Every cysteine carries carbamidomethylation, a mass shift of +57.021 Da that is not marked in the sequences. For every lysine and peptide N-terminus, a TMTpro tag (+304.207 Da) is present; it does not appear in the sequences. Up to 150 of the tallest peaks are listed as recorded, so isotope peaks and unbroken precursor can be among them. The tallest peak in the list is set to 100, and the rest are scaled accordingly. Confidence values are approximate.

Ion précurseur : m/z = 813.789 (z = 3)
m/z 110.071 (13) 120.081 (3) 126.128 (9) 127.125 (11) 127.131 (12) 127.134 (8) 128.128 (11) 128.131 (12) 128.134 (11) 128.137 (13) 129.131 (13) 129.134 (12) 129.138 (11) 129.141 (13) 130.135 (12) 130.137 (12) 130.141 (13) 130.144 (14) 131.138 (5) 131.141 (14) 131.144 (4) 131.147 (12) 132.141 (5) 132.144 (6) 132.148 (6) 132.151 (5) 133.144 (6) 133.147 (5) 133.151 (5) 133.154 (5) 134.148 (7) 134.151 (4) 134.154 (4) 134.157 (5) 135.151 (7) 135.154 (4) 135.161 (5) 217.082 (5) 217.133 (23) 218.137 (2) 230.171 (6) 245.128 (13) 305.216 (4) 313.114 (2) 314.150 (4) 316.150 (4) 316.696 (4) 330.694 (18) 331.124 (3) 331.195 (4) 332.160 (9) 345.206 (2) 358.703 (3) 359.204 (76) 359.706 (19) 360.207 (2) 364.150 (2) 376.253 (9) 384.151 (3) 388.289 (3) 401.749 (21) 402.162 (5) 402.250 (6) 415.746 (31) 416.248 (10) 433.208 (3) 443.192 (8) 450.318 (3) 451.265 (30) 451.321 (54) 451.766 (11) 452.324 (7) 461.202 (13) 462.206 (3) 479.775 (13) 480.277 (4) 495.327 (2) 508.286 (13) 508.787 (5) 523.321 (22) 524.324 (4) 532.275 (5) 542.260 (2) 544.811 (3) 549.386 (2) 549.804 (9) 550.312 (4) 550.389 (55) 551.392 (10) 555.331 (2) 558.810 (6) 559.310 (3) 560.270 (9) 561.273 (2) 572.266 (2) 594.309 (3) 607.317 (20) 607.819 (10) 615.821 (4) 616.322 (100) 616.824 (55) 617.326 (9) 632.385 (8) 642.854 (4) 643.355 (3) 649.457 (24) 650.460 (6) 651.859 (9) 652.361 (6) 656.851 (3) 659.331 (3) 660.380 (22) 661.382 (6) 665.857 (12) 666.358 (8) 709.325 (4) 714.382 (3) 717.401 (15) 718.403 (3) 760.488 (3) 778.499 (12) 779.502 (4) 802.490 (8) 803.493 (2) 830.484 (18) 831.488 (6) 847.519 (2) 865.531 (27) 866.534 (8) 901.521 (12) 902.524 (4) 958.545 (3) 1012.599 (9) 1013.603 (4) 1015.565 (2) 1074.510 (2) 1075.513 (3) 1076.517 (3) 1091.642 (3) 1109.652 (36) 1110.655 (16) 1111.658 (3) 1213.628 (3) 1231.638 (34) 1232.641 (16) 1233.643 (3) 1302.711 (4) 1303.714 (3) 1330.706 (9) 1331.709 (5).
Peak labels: 451.32 y1 +K, 550.39 y2 +V, 649.46 y3 +V, 778.50 y4 +E, 865.53 y5 +S, 1012.60 y6 +F, 1109.65 y7 +P, 555.33 y7++, 376.25 b1 +A, 523.32 b2 +F, 660.38 b3 +H, 330.69 b3++, 717.40 b4 +G, 359.20 b4++, 830.48 b5 +L, 415.75 b5++, 901.52 b6 +A, 451.27 b6++, 958.55 b7 +G, 479.78 b7++, 1015.57 b8 +G, 508.29 b8++, 558.81 b9++ +T, 1231.64 b10 +D, 616.32 b10++, 1330.71 b11 +V, 665.86 b11++, 714.38 b12++ +P, 760.49 y4-H2O, 847.52 y5-H2O, 1091.64 y7-H2O, 549.80 b9-H2O++, 1213.63 b10-H2O, 607.32 b10-H2O++, 656.85 b11-H2O++, 495.33 a2, 632.39 a3, 802.49 a5, 1302.71 a11, 217.08 internal-TD, 217.13 internal-PF-CO, 245.13 internal-PF, 314.15 internal-PFS-H2O, 316.15 internal-TDV, 331.12 internal-GGTD, 332.16 internal-PFS, 364.15 internal-FSE, 461.20 internal-PFSE, 560.27 internal-PFSEV, 110.07 immonium H, 120.08 immonium F, 305.22 tag ion, 126.13 tag reporter, 127.13 tag reporter, 127.13 tag reporter, 127.13 tag reporter, 128.13 tag reporter, 128.13 tag reporter, 128.13 tag reporter, 128.14 tag reporter, 129.13 tag reporter, 129.13 tag reporter, 129.14 tag reporter, 129.14 tag reporter, 130.14 tag reporter, 130.14 tag reporter, 130.14 tag reporter, 130.14 tag reporter, 131.14 tag reporter, 131.14 tag reporter, 131.14 tag reporter, 131.15 tag reporter, 132.14 tag reporter, 132.14 tag reporter, 132.15 tag reporter, 132.15 tag reporter, 133.14 tag reporter, 133.15 tag reporter, 133.15 tag reporter, 133.15 tag reporter, 134.15 tag reporter, 134.15 tag reporter, 134.15 tag reporter, 134.16 tag reporter, 135.15 tag reporter, 135.15 tag reporter, 135.16 tag reporter, 218.14 internal-PF-CO iso1, 331.20 b3++ iso1, 359.71 b4++ iso1, 360.21 b4++ iso2, 416.25 b5++ iso1, 451.77 b6++ iso1, 452.32 y1 iso1, 462.21 internal-PFSE iso1, 480.28 b7++ iso1, 508.79 b8++ iso1, 524.32 b2 iso1, 551.39 y2 iso1, 559.31 b9++ iso1, 561.27 internal-PFSEV iso1, 607.82 b10-H2O++ iso1, 616.82 b10++ iso1, 617.33 b10++ iso2, 650.46 y3 iso1, 661.38 b3 iso1, 666.36 b11++ iso1, 718.40 b4 iso1, 779.50 y4 iso1, 803.49 a5 iso1, 831.49 b5 iso1, 866.53 y5 iso1, 902.52 b6 iso1, 1013.60 y6 iso1, 1110.66 y7 iso1, 1111.66 y7 iso2, 1232.64 b10 iso1, 1233.64 b10 iso2, 1303.71 a11 iso1, 1331.71 b11 iso1
Sequence: AFHGLAGGTDVPFSEVVK
Reliability: 99%
Modifications: only the fixed ones; Calculated monoisotopic mass: 2438.3455 Da; Bonds covered: 17 of 17; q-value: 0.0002; Taxon: Homo sapiens; Observed mass: 2438.345 Da

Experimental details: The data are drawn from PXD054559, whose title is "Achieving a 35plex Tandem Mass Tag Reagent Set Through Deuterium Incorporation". Species of origin: Homo sapiens. Recorded for this sample: material: cells. The sample was digested using trypsin. Frag. method: HCD.